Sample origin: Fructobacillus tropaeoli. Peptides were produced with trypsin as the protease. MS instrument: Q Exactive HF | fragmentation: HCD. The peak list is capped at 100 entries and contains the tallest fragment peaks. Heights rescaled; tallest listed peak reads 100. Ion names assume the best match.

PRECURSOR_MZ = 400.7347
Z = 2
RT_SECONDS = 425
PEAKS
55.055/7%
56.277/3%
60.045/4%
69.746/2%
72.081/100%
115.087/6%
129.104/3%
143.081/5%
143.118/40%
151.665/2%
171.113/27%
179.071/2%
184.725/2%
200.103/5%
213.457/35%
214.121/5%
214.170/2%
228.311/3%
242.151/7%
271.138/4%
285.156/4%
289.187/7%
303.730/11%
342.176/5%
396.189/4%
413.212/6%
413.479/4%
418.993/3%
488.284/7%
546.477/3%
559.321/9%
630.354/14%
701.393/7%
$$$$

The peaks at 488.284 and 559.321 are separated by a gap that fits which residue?
The difference is 71.037, which corresponds to alanine (A), residue mass 71.037.

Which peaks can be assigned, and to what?
| m/z | ion |
|---|---|
| 289.19 | y3 |
| 488.28 | y5 |
| 559.32 | y6 |
| 630.35 | y7 |
| 701.39 | y8 |
| 171.11 | b2 |
| 242.15 | b3 |
| 129.10 | y1-H2O |
| 143.12 | a2 |
| 115.09 | internal AA-CO |
| 143.08 | internal AA |
| 200.10 | internal AQ |
| 214.12 | internal AAA |
| 271.14 | internal AAQ |
| 285.16 | internal AAAA |
| 342.18 | internal AAAQ |
| 72.08 | V immonium |

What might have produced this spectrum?
VAAAAQAAK (prob. 99%)

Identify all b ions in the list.
b2 and b3.

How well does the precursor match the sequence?
We calculate m/z 400.7349, so the error is -0.4 ppm.

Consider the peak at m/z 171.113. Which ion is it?
The peak at m/z 171.113 is the ion b2, which here means the first 2 residues (VA), charge 1+.